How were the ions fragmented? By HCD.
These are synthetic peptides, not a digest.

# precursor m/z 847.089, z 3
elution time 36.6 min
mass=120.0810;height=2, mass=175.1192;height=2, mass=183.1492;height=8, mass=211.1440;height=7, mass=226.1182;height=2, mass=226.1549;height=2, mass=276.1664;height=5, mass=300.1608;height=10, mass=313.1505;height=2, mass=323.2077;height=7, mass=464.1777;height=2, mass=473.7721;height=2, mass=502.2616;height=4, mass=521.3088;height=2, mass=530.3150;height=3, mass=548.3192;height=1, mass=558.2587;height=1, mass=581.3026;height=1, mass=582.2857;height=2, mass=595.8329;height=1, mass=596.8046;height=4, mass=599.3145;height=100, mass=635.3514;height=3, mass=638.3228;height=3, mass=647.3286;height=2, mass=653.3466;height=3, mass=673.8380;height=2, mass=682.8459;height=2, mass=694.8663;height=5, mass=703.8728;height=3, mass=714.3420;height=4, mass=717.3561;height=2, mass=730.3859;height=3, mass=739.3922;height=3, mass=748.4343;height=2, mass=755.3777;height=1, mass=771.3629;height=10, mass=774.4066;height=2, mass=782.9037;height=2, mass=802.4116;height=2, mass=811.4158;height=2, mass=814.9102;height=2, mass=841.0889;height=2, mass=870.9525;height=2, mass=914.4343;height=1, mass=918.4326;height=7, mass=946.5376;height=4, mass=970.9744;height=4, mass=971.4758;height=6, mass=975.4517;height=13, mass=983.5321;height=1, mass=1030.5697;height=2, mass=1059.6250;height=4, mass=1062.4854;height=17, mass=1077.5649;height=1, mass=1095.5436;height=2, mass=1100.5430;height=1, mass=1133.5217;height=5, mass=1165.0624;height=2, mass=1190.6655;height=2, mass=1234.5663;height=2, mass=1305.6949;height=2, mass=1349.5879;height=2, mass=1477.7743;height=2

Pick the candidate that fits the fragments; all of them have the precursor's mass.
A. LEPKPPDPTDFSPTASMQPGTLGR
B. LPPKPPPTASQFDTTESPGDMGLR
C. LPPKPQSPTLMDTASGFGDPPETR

C (LPPKPQSPTLMDTASGFGDPPETR). Number of matched b and y ions: 2 for A, 6 for B and 30 for C.

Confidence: 99%
Peak identities:
175.12: y1
276.17: y2
502.26: y4
599.31: y5
300.16: y5++
714.34: y6
771.36: y7
918.43: y8
975.45: y9
1062.49: y10
1133.52: y11
1234.57: y12
1349.59: y13
1165.06: y22++
211.14: b2
748.43: b7
946.54: b9
473.77: b9++
1059.63: b10
530.32: b10++
1190.67: b11
595.83: b11++
1305.69: b12
653.35: b12++
703.87: b13++
1477.77: b14
739.39: b14++
782.90: b15++
811.42: b16++
970.97: b19++
581.30: y5-H2O
582.29: y5-NH3
558.26: y11-H2O++
521.31: b10-H2O++
694.87: b13-H2O++
730.39: b14-H2O++
802.41: b16-H2O++
183.15: a2
841.09: prec-H2O+++
226.12: int PQ
226.15: int PK
313.15: int PQS
323.21: int PPK
548.32: int PPKPQ
635.35: int PPKPQS
120.08: imm(F)
971.48: b19++ isotope